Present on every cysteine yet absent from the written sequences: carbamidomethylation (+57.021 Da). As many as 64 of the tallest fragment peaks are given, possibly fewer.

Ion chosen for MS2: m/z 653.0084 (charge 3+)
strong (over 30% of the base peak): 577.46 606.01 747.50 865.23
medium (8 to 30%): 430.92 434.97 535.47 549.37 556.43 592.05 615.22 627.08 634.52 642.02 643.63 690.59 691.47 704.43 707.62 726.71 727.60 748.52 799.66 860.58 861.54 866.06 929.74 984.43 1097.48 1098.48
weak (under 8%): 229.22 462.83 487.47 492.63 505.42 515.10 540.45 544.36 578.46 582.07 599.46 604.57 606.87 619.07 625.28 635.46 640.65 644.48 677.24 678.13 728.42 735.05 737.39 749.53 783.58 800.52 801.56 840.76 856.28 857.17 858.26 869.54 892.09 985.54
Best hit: VEMEDAHTAILGLPYGLK (very high, 99%)
Formula: C88H141N21O27S
Precursor neutral mass: 1956.003 Da
Order taken from the database: D5-A6, H7-A9, P14-K18
Interpreted peaks:
577.46 → y(5)
690.59 → y(6)
747.50 → y(7)
860.58 → y(8)
430.92 → y(8)++
487.47 → y(9)++
642.02 → y(12)++
735.05 → y(14)++
799.66 → y(15)++
865.23 → y(16)++
929.74 → y(17)++
229.22 → b(2)
984.43 → b(9)
1097.48 → b(10)
549.37 → b(10)++
606.01 → b(11)++
634.52 → b(12)++
578.46 → y(5) isotope
748.52 → y(7) isotope
861.54 → y(8) isotope
985.54 → b(9) isotope
1098.48 → b(10) isotope

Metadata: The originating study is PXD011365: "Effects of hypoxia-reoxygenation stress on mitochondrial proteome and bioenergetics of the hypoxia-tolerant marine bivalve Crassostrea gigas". The sample under study is from Magallana gigas. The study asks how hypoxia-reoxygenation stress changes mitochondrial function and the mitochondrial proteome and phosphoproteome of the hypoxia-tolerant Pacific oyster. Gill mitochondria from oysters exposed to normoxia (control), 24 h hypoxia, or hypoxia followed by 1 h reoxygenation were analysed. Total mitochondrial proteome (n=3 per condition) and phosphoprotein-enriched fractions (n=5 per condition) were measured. Gill mitochondria isolated; total proteins separated by 1D PAGE and in-gel trypsin digested (LTQ Orbitrap Classic), or phosphoproteins enriched with Pro-Q Diamond, short 1D PAGE cleanup, in-gel digestion, StageTips; C18 nanoLC, data-dependent CID MS/MS on LTQ Orbitrap Velos. Sample conditions: material: gill mitochondria; extract: phosphoprotein-enriched mitochondrial proteins. Cleaved with trypsin. Fragment m/z values are accurate only to about 0.5.